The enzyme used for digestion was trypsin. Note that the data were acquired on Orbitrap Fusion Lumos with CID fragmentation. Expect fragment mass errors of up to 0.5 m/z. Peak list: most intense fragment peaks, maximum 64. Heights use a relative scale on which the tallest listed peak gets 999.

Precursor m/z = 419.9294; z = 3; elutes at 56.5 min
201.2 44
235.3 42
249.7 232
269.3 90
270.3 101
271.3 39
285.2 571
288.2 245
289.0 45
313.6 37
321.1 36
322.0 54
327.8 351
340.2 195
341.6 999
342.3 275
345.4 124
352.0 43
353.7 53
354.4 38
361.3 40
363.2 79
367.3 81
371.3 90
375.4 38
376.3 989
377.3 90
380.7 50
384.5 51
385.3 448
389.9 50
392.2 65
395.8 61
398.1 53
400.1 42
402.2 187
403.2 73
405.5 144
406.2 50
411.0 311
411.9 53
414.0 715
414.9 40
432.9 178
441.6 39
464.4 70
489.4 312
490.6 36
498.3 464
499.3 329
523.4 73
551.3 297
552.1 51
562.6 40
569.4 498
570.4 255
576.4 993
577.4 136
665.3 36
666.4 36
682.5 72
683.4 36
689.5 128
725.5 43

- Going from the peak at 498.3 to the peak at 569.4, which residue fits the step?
  They sit 71.1 apart, and that matches alanine (A) (residue mass 71.0).

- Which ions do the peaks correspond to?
  376.3	y1
489.4	y2
576.4	y3
689.5	y4
345.4	y4++
380.7	y5++
361.3	b1
498.3	b2
249.7	b2++
569.4	b3
285.2	b3++
682.5	b4
341.6	b4++
385.3	b5++
551.3	b3-H2O
432.9	b6-H2O++
414.0	precursor-H2O+++
377.3	y1 isotope
490.6	y2 isotope
577.4	y3 isotope
683.4	b4 isotope

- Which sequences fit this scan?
  (tmt)-MHALSLK(tmt)
Assignment confidence: near certain, 99%

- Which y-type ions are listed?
  y1, y2, y3, y4 and y5.